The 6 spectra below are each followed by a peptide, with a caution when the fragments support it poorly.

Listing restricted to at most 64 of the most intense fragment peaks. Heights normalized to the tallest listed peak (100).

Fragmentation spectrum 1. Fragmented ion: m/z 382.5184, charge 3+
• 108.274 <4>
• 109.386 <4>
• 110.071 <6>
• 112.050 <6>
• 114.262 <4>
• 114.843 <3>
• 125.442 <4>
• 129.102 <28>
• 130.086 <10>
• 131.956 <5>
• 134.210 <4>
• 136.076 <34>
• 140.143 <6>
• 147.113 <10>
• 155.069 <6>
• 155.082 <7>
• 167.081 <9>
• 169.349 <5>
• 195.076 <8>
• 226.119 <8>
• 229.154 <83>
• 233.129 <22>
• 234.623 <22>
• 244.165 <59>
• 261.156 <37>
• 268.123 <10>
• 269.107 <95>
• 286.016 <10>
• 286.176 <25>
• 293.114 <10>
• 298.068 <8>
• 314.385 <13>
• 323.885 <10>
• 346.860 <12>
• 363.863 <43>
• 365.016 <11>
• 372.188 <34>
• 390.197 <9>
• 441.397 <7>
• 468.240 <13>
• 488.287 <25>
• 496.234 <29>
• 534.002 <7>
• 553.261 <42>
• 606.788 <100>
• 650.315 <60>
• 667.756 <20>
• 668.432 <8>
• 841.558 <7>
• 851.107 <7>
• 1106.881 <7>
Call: MHNIPYENK 99%
Precursor mass error: -0.1 ppm
From protein: Failed axon connections protein (A0A913XQ18)
Protein's organism: Exaiptasia diaphana
Peak assignments:
imm. H 110.07
y1-H2O 129.10
y1-NH3 130.09
imm. Y 136.08
y1 147.11
y2 261.16
b2 269.11
y3-H2O 372.19
y3 390.20
a4 468.24
b4 496.23
y4 553.26
y5 650.32

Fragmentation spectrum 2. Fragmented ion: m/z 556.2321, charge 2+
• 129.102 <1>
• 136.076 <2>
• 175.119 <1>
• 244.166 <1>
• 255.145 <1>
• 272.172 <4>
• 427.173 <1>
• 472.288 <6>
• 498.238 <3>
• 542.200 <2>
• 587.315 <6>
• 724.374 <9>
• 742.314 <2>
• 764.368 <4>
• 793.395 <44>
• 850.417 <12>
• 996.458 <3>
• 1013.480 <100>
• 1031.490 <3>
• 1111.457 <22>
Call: YGS[+79.9663]HDSLPR 99%
Precursor mass error: +0.1 ppm
From protein: G-protein coupled receptors family 1 profile domain-containing protein (A0A913X7H3)
Protein's organism: Exaiptasia diaphana
Peak assignments:
imm. Y 136.08
y1 175.12
y2-NH3 255.15
y2 272.17
b4-H3PO4 427.17
y4 472.29
b5-H3PO4 542.20
y5 587.32
y6 724.37
b7-H3PO4 742.31
y7-H3PO4 793.40
y8-H3PO4 850.42
prec 1111.46

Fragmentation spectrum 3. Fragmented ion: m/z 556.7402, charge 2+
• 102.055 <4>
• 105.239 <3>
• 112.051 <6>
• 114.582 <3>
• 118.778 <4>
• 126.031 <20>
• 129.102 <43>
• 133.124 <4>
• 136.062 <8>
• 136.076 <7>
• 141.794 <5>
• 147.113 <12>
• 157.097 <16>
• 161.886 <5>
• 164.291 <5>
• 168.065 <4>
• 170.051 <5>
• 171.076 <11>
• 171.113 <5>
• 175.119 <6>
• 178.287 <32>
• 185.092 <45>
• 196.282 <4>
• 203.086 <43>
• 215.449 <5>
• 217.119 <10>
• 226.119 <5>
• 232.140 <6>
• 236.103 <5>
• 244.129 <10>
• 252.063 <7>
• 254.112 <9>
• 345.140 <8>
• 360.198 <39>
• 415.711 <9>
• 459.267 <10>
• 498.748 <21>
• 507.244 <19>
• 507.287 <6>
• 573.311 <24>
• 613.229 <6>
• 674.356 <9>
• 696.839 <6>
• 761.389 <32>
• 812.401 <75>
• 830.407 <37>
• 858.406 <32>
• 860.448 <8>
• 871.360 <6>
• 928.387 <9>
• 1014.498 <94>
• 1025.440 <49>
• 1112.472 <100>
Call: SPS[+79.9663]STNVGAGR 95%
Precursor mass error: -0.1 ppm
From protein: Protein transport protein Sec61 subunit beta (A0A913WXU1)
Protein's organism: Exaiptasia diaphana
Peak assignments:
a2 157.10
y1 175.12
b2 185.09
y2 232.14
b3-H3PO4 254.11
y4 360.20
y9-H3PO4++ 415.71
y5 459.27
y6 573.31
y7 674.36
y8 761.39
y9-H3PO4 830.41
y9 928.39
y10 1025.44
prec 1112.47

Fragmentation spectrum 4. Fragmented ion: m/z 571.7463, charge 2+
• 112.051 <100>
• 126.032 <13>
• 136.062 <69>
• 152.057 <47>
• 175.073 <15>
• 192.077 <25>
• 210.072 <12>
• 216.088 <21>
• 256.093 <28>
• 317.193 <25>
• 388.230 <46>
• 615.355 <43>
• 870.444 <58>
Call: SSS[+79.9663]DANLAAAR 90%
Precursor mass error: +1.4 ppm
From protein: Protein phosphatase 1 regulatory subunit 16A-like (A0A913WRA7)
Protein's organism: Exaiptasia diaphana
Peak assignments:
b2 175.07
y3 317.19
y4 388.23
y6 615.36
y9-H3PO4 870.44

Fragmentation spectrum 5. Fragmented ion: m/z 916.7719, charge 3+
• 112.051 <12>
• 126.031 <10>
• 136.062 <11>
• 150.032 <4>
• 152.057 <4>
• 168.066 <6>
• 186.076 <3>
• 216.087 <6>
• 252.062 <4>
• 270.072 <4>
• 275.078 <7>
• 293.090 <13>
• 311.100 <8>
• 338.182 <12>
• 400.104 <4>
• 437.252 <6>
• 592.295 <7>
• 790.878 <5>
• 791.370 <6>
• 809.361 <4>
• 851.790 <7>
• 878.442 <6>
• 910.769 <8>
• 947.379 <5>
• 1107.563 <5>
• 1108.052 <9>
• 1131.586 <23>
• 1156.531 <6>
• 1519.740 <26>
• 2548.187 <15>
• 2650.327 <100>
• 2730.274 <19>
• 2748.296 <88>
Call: ISHVSVIHKS[+79.9663]PANS[+79.9663]PLTIDAGSETK 65% or ISHVS[+79.9663]VIHKSPANS[+79.9663]PLTIDAGSETK 15% or ISHVS[+79.9663]VIHKS[+79.9663]PANSPLTIDAGSETK 10%
The peaks do not settle the modification site.
From protein: Sterile alpha motif domain-containing protein 11 (A0A913Y8Z0)
Protein's organism: Exaiptasia diaphana
Peak assignments (top candidate):
b3 338.18
b4 437.25
y6 592.30
b14++ 809.36
prec-H2O+++ 910.77
y11 1131.59
y21++ 1156.53
b14-H3PO4 1519.74
y23 2548.19
prec 2748.30

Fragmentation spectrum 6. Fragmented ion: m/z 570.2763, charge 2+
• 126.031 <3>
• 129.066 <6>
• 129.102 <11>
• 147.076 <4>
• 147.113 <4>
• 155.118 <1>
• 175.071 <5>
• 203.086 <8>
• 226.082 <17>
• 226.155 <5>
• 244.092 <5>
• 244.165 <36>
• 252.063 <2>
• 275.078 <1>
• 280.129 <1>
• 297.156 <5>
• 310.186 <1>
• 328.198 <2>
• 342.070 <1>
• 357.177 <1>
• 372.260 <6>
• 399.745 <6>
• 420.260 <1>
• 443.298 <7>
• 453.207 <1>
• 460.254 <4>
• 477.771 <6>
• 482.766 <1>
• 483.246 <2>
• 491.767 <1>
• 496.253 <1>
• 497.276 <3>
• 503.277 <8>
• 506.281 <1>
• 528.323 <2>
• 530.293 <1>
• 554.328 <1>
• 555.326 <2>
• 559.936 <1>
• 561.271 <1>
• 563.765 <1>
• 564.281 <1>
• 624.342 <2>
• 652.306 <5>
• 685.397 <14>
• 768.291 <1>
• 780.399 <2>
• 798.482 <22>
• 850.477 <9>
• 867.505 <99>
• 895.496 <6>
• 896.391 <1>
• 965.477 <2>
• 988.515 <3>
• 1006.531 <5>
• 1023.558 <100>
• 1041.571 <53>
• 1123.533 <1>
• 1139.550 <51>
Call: SSS[+79.9663]LNQAKPK 99%
Precursor mass error: -0.3 ppm
From protein: CRAL-TRIO domain-containing protein (A0A913X7C6)
Protein's organism: Exaiptasia diaphana
Peak assignments:
y1-H2O 129.10
a2 147.08
y1 147.11
b2 175.07
y2-H2O 226.16
b3-H3PO4 244.09
y2 244.17
internal QAK 328.20
b3 342.07
b4-H3PO4 357.18
y3 372.26
y7++ 399.75
y4 443.30
y9-H3PO4++ 477.77
y8++ 483.25
y5-NH3 554.33
prec-H2O++ 561.27
y6 685.40
b7 768.29
y7 798.48
y8-H3PO4 867.51
b8 896.39
y8 965.48
prec 1139.55

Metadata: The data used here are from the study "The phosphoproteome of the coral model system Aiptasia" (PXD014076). The biological material was derived from Exaiptasia diaphana. The protein sample was treated with trypsin for digestion. The peak lists were processed by MaxQuant, which moves fragments of known charge to their 1+ m/z.